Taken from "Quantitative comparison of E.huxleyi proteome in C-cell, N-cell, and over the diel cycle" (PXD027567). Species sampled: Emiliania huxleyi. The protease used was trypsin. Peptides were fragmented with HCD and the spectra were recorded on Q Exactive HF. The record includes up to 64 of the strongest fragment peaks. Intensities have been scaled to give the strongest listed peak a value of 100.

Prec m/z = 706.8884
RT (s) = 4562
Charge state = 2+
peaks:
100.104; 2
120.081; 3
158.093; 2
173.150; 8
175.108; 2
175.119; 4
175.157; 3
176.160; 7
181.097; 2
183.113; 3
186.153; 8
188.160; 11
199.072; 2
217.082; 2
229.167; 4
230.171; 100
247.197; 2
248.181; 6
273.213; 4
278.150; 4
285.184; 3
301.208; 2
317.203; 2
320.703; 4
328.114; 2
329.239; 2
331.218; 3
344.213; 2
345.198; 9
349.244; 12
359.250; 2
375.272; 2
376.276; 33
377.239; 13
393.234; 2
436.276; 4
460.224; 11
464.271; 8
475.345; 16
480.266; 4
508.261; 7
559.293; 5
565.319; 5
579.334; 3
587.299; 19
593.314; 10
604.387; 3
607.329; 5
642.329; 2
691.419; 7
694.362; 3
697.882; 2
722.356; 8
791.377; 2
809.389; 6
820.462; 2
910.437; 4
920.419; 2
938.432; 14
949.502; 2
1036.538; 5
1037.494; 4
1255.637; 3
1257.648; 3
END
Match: [+229.1629]-FSEESEVK[+229.1629] (0.99)
Mods: a TMT 6/10/11-plex tag on the N-terminus and a TMT 6/10/11-plex tag on K8; Formula: C57[13C]8H103N11[15N]2O21; Precursor error: +1.6 ppm; Matched intensity: 62%; Bonds covered: 7 of 7; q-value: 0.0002; Measured neutral mass: 1411.762 Da
Interpreted peaks:
120.08  immonium F
230.17  whole tag
349.24  a1
359.25  y1-NH3
376.28  y1
377.24  b1
436.28  a2
464.27  b2
475.35  y2
565.32  a3
593.31  b3
604.39  y3
691.42  y4
694.36  a4
697.88  parent-H2O++
722.36  b4
791.38  b5-H2O
809.39  b5
820.46  y5
910.44  a6
920.42  b6-H2O
938.43  b6
949.50  y6
1036.54  y7
1037.49  b7